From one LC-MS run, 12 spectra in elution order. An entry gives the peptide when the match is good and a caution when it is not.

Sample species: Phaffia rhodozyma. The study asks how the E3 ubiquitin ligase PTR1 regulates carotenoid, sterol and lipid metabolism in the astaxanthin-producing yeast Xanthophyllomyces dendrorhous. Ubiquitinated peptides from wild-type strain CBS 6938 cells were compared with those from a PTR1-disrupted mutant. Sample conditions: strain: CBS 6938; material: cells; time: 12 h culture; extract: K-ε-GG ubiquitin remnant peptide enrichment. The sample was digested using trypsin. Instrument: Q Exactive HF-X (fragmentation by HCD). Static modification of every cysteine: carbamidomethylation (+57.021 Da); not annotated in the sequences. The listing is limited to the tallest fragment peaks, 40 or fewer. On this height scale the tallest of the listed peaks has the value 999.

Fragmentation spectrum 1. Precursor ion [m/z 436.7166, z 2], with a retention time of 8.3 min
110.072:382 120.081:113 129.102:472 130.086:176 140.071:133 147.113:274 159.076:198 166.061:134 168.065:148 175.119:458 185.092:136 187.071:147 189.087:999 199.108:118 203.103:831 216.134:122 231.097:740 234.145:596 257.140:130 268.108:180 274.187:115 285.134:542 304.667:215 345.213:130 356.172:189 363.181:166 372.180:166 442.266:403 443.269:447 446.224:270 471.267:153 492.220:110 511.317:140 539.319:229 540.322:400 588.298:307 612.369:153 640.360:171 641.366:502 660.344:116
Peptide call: FHAAPDSK
How sure: confident, 99%
Mass error: -0.2 ppm
Fragment ions: 110.072 [immonium H]; 120.081 [immonium F]; 129.102 [y_1-18]; 130.086 [y_1-17]; 147.113 [y_1]; 216.134 [y_2-18]; 234.145 [y_2]; 257.140 [a_2]; 285.134 [b_2]; 356.172 [b_3]; 363.181 [y_7^2]; 446.224 [y_4]; 588.298 [y_6]

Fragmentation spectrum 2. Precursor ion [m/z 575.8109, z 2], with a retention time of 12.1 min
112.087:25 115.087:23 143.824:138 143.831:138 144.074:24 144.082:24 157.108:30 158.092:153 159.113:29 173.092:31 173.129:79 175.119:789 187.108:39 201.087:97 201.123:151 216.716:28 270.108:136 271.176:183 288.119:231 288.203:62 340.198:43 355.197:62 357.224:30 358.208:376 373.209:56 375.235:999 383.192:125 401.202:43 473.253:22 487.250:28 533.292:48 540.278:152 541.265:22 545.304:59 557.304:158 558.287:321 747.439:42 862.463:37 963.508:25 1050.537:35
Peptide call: VSTDGSKLTK[GG] as its M+1 isotope
How sure: tentative, 50%
Competing matches: VSTDGSK[GG]LTK as its M+1 isotope (doubtful, 30%)
Fragment ions (top candidate): 159.113 [a_2]; 187.108 [b_2]; 473.253 [y_8-18^2]; 747.439 [y_6]; 862.463 [y_7]; 963.508 [y_8]; 1050.537 [y_9]

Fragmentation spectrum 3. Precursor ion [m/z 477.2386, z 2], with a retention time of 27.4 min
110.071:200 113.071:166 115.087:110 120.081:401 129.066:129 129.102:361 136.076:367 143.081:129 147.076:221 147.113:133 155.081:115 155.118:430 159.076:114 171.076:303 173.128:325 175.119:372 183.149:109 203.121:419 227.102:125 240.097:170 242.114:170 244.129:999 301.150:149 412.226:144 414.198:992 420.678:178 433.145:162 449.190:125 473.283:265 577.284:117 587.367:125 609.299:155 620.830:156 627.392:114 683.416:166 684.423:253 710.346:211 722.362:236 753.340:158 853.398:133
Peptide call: VMFYHQK as its M+1 isotope
How sure: tentative, 60%
Fragment ions: 110.071 [immonium H]; 120.081 [immonium F]; 129.102 [y_1-18]; 136.076 [immonium Y]; 147.113 [y_1]; 203.121 [a_2]; 412.226 [y_3]; 722.362 [y_5]; 853.398 [y_6]

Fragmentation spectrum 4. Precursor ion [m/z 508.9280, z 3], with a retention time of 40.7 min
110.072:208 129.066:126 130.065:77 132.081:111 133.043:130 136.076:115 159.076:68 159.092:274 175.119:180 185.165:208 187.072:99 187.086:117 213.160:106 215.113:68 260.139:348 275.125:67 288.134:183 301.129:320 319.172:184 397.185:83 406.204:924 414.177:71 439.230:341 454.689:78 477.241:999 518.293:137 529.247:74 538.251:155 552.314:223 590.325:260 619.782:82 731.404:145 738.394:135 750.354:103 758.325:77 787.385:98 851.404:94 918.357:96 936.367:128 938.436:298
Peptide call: IVHHN[Deamidated]GQWIYTR
How sure: leaning, 75%
Fragment ions: 110.072 [immonium H]; 136.076 [immonium Y]; 159.092 [immonium W]; 175.119 [y_1]; 185.165 [a_2]; 213.160 [b_2]; 439.230 [y_3]; 552.314 [y_4]; 738.394 [y_5]; 787.385 [b_7]

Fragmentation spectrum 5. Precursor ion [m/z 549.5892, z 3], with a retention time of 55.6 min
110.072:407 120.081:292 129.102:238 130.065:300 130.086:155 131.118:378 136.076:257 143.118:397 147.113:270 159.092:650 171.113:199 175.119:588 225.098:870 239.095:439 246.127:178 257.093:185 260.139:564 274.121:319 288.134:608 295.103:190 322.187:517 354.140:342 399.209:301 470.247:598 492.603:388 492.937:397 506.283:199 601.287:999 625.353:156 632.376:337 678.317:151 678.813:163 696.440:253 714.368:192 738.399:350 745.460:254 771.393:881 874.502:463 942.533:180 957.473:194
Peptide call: LCQSNSWGIMASHR
How sure: confident, 99%
Mass error: +0.3 ppm
Fragment ions: 110.072 [immonium H]; 159.092 [immonium W]; 175.119 [y_1]; 246.127 [a_2]; 274.121 [b_2]; 399.209 [y_3]; 470.247 [y_4]; 601.287 [y_5]; 678.317 [y_12-18^2]; 678.813 [y_12-17^2]; 714.368 [y_6]; 771.393 [y_7]; 957.473 [y_8]

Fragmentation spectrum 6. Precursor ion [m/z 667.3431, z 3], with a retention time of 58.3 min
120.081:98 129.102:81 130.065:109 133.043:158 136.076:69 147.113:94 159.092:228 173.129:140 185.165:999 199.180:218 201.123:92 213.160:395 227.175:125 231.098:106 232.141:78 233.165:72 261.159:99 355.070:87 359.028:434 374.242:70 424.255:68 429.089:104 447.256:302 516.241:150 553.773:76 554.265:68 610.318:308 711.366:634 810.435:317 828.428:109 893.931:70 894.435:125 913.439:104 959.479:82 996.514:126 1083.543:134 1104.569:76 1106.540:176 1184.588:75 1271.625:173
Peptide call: IVSGEK[GG]STSWVTYGGSVK as its M+1 isotope
How sure: confident, 99%
Fragment ions: 129.102 [y_1-18]; 136.076 [immonium Y]; 147.113 [y_1]; 159.092 [immonium W]; 173.129 [internal VT-28]; 185.165 [a_2]; 201.123 [internal VT]; 213.160 [b_2]; 447.256 [y_5]; 516.241 [internal SGEK[GG]]; 610.318 [y_6]; 711.366 [y_7]; 810.435 [y_8]; 893.931 [y_16^2]; 894.435 [y_16^2 iso1]; 996.514 [y_9]; 1083.543 [y_10]; 1184.588 [y_11]; 1271.625 [y_12]

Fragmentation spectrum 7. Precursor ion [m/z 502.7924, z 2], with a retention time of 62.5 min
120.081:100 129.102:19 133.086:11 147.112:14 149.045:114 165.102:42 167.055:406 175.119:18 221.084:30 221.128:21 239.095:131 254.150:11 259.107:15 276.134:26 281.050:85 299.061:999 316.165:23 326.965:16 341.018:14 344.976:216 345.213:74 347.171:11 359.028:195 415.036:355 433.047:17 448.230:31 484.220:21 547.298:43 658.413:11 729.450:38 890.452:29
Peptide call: FQALSIPTK
How sure: leaning, 80%
Fragment ions: 120.081 [immonium F]; 129.102 [y_1-18]; 147.112 [y_1]; 259.107 [b_2-17]; 276.134 [b_2]; 345.213 [y_3]; 347.171 [b_3]; 658.413 [y_6]; 729.450 [y_7]

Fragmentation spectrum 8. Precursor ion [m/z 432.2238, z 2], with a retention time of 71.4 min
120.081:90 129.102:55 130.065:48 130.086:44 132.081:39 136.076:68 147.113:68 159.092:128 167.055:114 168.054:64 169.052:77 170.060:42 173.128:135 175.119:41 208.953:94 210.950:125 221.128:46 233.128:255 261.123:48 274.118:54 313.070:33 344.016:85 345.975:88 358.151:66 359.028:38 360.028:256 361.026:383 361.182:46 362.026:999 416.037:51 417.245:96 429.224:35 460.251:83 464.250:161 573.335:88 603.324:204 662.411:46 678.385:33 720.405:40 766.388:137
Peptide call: PYWGNVK
How sure: confident, 98%
Mass error: -0.8 ppm
Fragment ions: 129.102 [y_1-18]; 130.086 [y_1-17]; 136.076 [immonium Y]; 147.113 [y_1]; 159.092 [immonium W]; 233.128 [a_2]; 261.123 [b_2]; 358.151 [internal WGN]; 417.245 [y_4]; 603.324 [y_5]; 766.388 [y_6]

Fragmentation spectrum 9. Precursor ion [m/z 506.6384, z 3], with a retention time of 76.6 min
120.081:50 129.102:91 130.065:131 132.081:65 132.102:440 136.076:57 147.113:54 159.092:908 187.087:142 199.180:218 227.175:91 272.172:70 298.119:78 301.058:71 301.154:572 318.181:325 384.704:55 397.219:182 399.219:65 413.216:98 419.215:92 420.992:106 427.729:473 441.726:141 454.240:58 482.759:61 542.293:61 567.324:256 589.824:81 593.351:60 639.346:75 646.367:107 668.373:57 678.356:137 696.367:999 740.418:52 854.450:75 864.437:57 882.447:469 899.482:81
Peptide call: LILTLSHFHAIPR
How sure: leaning, 80%
Fragment ions: 120.081 [immonium F]; 199.180 [a_2]; 227.175 [b_2]; 272.172 [y_2]; 482.759 [y_8^2]; 567.324 [b_10^2]; 589.824 [y_10^2]; 593.351 [y_5]; 646.367 [y_11^2]; 740.418 [y_6]

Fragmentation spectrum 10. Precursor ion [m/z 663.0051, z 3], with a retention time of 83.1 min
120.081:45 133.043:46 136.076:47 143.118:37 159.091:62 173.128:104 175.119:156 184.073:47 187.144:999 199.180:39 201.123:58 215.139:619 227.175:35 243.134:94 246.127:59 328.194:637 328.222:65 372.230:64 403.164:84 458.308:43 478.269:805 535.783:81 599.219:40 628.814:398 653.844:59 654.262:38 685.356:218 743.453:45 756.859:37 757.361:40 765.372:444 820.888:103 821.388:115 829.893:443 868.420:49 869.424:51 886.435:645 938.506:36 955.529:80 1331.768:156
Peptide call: TLLECIGEDPDREGLLR as its M+1 isotope
How sure: confident, 99%
Fragment ions: 133.043 [immonium C(cam)]; 175.119 [y_1]; 187.144 [a_2]; 199.180 [internal LL-28]; 215.139 [b_2]; 227.175 [internal LL]; 243.134 [internal LE]; 328.222 [b_3]; 372.230 [y_6^2]; 403.164 [internal LEC]; 458.308 [y_4]; 478.269 [y_8^2]; 535.783 [y_9^2]; 628.814 [y_11^2]; 685.356 [y_12^2]; 743.453 [y_6]; 756.859 [y_13-17^2]; 757.361 [y_13-17^2 iso1]; 765.372 [y_13^2]; 820.888 [y_14-18^2]; 821.388 [y_14-18^2 iso1]; 829.893 [y_14^2]; 886.435 [y_15^2]; 938.506 [y_8-17]; 955.529 [y_8]

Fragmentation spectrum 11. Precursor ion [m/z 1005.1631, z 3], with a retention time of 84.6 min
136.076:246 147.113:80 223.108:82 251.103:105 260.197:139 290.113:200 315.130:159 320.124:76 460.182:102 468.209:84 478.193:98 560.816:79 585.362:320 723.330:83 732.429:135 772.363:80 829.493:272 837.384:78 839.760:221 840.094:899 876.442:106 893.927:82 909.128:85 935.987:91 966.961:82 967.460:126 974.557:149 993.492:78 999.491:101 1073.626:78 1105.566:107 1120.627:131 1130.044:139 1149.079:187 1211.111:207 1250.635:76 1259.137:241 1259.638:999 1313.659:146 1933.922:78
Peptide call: YSSSAPPDSK[GG]ETYFQHVEIFPVELK as its M+1 isotope
How sure: fairly confident, 85%
Fragment ions: 136.076 [immonium Y]; 147.113 [y_1]; 223.108 [a_2]; 251.103 [b_2]; 260.197 [y_2]; 320.124 [b_3-18]; 478.193 [b_5-18]; 585.362 [y_5]; 732.429 [y_6]; 974.557 [y_8]; 1073.626 [y_9]; 1259.137 [y_20^2]; 1259.638 [y_20^2 iso1]

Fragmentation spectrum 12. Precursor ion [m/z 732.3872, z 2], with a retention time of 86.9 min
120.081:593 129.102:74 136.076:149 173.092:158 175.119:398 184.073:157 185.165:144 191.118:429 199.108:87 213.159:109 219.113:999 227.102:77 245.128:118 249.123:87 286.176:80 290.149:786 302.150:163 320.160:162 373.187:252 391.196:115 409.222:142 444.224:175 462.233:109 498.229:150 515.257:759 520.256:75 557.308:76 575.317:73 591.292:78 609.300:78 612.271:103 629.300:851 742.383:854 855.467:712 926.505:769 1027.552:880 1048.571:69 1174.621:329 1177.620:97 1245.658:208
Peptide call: FAAFTALLNPQDR
How sure: confident, 99%
Mass error: +2.0 ppm
Fragment ions: 120.081 [immonium F]; 173.092 [internal TA]; 175.119 [y_1]; 191.118 [a_2]; 219.113 [b_2]; 249.123 [internal FT]; 286.176 [internal TAL]; 290.149 [b_3]; 302.150 [internal AFT-18]; 320.160 [internal AFT]; 391.196 [internal AAFT]; 498.229 [y_4-17]; 515.257 [y_4]; 520.256 [b_5-18]; 591.292 [b_6-18]; 609.300 [b_6]; 612.271 [y_5-17]; 629.300 [y_5]; 742.383 [y_6]; 855.467 [y_7]; 926.505 [y_8]; 1027.552 [y_9]; 1174.621 [b_11]; 1245.658 [y_11]